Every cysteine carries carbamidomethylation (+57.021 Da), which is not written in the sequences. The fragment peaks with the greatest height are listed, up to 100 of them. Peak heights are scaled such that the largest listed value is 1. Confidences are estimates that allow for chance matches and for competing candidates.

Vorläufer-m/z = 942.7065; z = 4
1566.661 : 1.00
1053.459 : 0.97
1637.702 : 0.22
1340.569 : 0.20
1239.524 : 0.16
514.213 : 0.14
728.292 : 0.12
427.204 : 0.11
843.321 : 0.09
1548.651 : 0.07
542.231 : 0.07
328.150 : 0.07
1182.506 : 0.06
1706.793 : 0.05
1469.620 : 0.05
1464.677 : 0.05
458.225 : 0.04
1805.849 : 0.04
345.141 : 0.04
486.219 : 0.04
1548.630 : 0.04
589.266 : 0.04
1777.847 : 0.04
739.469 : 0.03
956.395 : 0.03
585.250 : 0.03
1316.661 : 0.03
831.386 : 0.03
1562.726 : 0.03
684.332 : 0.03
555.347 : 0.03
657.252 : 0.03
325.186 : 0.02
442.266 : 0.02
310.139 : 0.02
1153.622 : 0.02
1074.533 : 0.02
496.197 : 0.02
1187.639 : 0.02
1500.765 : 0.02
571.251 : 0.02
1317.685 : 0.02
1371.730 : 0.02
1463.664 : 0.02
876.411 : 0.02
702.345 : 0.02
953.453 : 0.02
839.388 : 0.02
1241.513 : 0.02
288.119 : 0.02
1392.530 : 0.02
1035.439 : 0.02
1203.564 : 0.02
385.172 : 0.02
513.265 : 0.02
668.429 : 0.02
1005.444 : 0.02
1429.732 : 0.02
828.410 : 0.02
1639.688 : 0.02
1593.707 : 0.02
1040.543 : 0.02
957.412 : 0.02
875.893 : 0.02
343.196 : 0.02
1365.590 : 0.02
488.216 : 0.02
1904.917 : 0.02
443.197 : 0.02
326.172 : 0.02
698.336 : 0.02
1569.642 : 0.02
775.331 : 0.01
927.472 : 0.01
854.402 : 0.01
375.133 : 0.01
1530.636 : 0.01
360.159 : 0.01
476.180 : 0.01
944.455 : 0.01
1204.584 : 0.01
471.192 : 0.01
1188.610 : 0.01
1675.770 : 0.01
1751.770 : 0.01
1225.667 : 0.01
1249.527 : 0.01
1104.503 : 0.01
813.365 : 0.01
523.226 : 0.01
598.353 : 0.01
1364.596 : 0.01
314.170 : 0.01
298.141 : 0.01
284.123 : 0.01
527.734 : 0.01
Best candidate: LTQDMLEFAEEGVKDVVILAPETGEPLDADDHDR
Probability correct: 0.99
Mods: none; Mass error: +2.3 ppm; Bonds covered: 24 of 33; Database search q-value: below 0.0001; Taxon: Sordaria macrospora; Precursor neutral mass: 3766.797 Da; Order not fixed by the main ion series: L1-Q3, F8-G12, K14-D15, H32-R34
Fragment assignments: 427.204 = y3, 542.231 = y4, 657.252 = y5, 728.292 = y6, 843.321 = y7, 956.395 = y8, 1053.459 = y9, 1182.506 = y10, 1239.524 = y11, 1340.569 = y12, 1469.620 = y13, 1566.661 = y14, 1637.702 = y15, 875.893 = y16 2+, 343.196 = b3, 458.225 = b4, 589.266 = b5, 702.345 = b6, 831.386 = b7, 1364.596 = b12, 1463.664 = b13, 1706.793 = b15, 1805.849 = b16, 1904.917 = b17, 1035.439 = y9-H2O, 1548.651 = y14-H2O, 775.331 = y14-NH3 2+, 325.186 = b3-H2O, 326.172 = b3-NH3, 571.251 = b5-H2O, 684.332 = b6-H2O, 813.365 = b7-H2O, 944.455 = b17-NH3 2+, 284.123 = internal GEP, 288.119 = internal ETG, 298.141 = internal APE, 310.139 = internal PET-H2O, 314.170 = internal DVV, 328.150 = internal PET, 345.141 = internal TQD, 360.159 = internal DML, 375.133 = internal QDM, 385.172 = internal PETG, 442.266 = internal VKDV, 476.180 = internal TQDM, 488.216 = internal QDML, 514.213 = internal PETGE, 1365.590 = b12 isotope

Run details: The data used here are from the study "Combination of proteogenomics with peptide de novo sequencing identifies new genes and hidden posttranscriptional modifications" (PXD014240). Origin (species): Sordaria macrospora. The sample: strain: R19027 (wild type); genotype: wild type; genome: PRJNA391581; material: mycelium; time: 7 days; medium: BMM liquid medium; method: trypsin digestion, pH 8. enzyme=trypsin.